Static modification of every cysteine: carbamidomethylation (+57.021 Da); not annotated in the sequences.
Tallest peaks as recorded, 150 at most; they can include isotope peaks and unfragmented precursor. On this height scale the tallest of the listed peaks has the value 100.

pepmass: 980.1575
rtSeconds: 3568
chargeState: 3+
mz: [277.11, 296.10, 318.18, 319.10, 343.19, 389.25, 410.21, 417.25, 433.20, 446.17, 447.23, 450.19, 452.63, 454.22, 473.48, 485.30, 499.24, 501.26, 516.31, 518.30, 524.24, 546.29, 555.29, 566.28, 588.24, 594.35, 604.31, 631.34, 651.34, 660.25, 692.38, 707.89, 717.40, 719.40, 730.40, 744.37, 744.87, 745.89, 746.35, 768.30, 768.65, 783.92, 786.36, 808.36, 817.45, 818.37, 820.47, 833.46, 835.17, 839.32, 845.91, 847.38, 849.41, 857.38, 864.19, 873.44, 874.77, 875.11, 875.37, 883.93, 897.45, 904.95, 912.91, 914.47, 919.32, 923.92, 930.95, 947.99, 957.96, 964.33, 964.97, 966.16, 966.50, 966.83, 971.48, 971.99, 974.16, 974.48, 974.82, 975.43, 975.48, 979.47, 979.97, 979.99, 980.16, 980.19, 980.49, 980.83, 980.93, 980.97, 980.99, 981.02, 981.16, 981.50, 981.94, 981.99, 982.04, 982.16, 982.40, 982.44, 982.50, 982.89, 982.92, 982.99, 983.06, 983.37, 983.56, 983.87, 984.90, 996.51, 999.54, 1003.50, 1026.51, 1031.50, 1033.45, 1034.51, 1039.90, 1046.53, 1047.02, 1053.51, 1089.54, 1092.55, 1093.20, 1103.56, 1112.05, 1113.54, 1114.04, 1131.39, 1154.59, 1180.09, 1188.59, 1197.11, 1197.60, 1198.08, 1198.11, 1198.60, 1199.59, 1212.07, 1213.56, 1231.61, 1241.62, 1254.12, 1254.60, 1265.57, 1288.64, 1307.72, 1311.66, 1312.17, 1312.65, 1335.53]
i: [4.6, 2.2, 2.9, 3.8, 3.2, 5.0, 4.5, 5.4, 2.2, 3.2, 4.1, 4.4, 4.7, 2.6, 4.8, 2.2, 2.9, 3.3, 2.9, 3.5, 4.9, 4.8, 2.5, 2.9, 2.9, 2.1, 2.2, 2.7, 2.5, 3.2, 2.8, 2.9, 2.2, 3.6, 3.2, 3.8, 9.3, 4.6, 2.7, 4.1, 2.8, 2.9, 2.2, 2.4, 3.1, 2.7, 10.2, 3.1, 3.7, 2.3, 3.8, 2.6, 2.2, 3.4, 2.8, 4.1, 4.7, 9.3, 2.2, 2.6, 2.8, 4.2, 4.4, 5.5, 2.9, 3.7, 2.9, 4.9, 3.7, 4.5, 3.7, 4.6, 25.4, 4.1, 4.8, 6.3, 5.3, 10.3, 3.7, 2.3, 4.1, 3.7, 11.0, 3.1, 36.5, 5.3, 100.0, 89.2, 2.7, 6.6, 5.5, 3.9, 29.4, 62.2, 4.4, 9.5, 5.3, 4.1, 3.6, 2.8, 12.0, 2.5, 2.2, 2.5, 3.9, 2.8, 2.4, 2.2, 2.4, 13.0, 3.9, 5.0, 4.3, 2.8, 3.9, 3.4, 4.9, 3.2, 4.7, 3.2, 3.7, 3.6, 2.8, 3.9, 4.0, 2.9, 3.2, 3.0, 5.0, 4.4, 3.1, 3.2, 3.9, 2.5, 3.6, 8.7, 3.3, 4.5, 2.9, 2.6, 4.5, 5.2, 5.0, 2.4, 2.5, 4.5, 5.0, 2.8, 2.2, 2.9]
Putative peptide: FGIVEGLMTTVHSYTATQK(+43.01)TVDGPSKK
Match confidence: 35%
Alternatives: something unlisted, probability 65%
Observed mass: 2937.451 Da
Labelled peaks:
  516.31 y5+
  631.34 y6+
  730.40 y7+
  783.92 y14++
  1046.53 y19++
  1112.05 y20++
  1197.11 y22++
  318.18 b3+
  417.25 b4+
  546.29 b5+
  904.95 b17++
  1154.59 b21++
  1212.07 b22++
  1103.56 y20-NH3++
  1188.59 y22-NH3++
  1231.61 b23-H2O++
  518.30 a5+
  974.16 precursor-H2O+++
  974.48 precursor-NH3+++
  1197.60 y22++ isotope
  1198.11 y22++ 2nd isotope
  1198.60 y22++ 3rd isotope

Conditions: Conditions of this sample: organism: Macaca fascicularis; material: sperm. The proteins had been digested by trypsin. Source instrument: timsTOF Pro.